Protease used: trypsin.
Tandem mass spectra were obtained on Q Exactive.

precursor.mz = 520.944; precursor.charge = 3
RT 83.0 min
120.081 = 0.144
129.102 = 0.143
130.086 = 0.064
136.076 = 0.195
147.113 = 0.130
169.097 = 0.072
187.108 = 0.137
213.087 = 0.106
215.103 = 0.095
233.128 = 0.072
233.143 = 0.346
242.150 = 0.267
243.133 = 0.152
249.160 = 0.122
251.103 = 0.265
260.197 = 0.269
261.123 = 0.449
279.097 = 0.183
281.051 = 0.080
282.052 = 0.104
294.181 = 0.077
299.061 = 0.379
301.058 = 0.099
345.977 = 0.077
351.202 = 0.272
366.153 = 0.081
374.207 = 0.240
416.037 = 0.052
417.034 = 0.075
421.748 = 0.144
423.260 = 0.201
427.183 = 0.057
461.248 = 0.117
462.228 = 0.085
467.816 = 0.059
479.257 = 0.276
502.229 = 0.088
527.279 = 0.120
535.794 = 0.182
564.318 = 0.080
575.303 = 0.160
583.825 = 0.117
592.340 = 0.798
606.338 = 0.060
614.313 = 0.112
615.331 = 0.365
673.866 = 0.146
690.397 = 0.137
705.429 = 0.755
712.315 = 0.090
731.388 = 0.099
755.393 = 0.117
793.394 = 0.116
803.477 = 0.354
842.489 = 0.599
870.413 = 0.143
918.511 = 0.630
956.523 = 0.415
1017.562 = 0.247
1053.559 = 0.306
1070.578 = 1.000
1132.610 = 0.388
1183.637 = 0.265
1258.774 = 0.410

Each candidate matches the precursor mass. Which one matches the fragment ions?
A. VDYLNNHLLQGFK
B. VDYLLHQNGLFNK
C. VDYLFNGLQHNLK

A, peptide VDYLNNHLLQGFK. Matched b and y ion counts: 14 for A, 9 for B and 9 for C.

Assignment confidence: 0.99
Peak annotations:
mz,ion
120.081,Imm-F
129.102,y1-H2O
130.086,y1-NH3
136.076,Imm-Y
147.113,y1
187.108,a2
215.103,b2
242.150,LQ internal
251.103,DY-CO internal
279.097,DY internal
294.181,y2
351.202,y3
366.153,NNH internal
421.748,y7 2+
461.248,y4-H2O
462.228,y4-NH3
479.257,y4
527.279,y9-NH3 2+
535.794,y9 2+
583.825,y10-NH3 2+
592.340,y5
673.866,y11 2+
705.429,y6
731.388,y12 2+
842.489,y7
956.523,y8
1053.559,y9-NH3
1070.578,y9